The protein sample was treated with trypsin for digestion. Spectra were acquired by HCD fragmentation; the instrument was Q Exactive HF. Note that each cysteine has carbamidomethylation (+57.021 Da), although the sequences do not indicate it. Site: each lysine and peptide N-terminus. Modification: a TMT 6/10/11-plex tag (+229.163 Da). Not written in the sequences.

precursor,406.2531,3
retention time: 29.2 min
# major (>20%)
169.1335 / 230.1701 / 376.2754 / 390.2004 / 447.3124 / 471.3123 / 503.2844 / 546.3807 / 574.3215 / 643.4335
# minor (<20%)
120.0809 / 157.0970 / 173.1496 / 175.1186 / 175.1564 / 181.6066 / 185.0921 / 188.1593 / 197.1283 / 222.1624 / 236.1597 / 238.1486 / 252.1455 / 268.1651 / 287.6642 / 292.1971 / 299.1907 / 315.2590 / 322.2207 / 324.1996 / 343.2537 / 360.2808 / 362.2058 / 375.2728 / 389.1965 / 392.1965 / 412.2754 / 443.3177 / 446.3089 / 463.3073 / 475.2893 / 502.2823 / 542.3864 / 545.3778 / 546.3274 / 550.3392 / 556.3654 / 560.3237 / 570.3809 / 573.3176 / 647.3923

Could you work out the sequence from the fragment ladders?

Precursor neutral mass is 1215.737 Da (m/z 406.2531, charge state 3+).

Take water plus a proton (19.018) as the start and read the y series from the C-terminus:
y1 376.2754: +357.2576 = K(+229.16)
y2 447.3124: +71.0370 = A
y3 546.3807: +99.0683 = V
y4 643.4335: +97.0528 = P
The whole peptide (MH+) lies 573.31 above the last y ion, matching a gap that this step does not resolve

b series, reading in from the N-terminus, initial value a proton (1.007):
b1 390.2004: +389.1931 = C(+57.02) with the terminal +229.16
b2 503.2844: +113.0840 = L/I
b3 574.3215: +71.0371 = A

It matches CLAPVAK, which is 1215.742 Da by calculation. The mass differences alone cannot distinguish L from I.

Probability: 99%
Fragment assignments: 169.1335 int(PV-CO), 197.1283 int(PV), 230.1701 cleaved tag, 268.1651 int(APV), 322.2207 y4²⁺, 362.2058 a1, 376.2754 y1, 390.2004 b1, 447.3124 y2, 475.2893 a2, 503.2844 b2, 546.3274 a3, 546.3807 y3, 574.3215 b3, 643.4335 y4